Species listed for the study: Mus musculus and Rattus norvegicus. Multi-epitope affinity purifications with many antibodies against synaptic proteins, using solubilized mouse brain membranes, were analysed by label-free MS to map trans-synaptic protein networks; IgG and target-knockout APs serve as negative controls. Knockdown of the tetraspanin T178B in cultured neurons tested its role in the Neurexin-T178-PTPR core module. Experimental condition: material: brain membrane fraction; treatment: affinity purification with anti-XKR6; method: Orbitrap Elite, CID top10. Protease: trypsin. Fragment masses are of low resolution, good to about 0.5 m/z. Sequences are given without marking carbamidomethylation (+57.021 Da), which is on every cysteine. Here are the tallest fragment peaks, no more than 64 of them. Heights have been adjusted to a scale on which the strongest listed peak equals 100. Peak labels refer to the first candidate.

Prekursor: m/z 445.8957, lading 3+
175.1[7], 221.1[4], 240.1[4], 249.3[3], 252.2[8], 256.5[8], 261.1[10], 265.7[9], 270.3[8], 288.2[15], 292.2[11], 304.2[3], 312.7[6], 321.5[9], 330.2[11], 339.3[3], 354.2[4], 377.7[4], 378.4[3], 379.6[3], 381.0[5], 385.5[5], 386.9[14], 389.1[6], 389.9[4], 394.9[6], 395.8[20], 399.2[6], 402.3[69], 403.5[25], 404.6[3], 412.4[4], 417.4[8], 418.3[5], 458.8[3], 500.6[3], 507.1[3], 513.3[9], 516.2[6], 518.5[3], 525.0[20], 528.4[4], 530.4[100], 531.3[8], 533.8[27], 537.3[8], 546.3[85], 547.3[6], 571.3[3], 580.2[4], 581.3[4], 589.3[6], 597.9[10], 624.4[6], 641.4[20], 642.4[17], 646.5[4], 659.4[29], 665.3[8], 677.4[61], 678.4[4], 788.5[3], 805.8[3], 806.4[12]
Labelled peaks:
288.2,y2 +LR
402.3,y3 +N
530.4,y4 +Q
265.7,y4²⁺
659.4,y5 +E
395.8,y6²⁺ +M
533.8,y8²⁺ +FE
597.9,y9²⁺ +K
270.3,b2 +(+27.99)-IK
417.4,b3 +F
546.3,b4 +E
677.4,b5 +M
339.3,b5²⁺
806.4,b6 +E
513.3,y4-NH3
641.4,y5-H2O
386.9,y6-H2O²⁺
252.2,b2-H2O
330.2,y5²⁺ or b5-H2O²⁺
525.0,b8²⁺ or y8-H2O²⁺
531.3,y4 13C
547.3,b4 13C
678.4,b5 13C
Best hit: (+27.99)-IKFEMEQNLR
Match probability: 0.85
Alternatives: none of these (confidence 0.15)
Mods: formylation on the N-terminus; Molecular formula: C58H94N16O18S; Precursor error: -0.0 ppm; Backbone bonds with an ion: 8 of 9; Protein: Keratin, type I cytoskeletal 9 (KRT9, P35527); Protein's organism: Homo sapiens; Observed mass: 1334.665 Da; Order taken from the database: L9-R10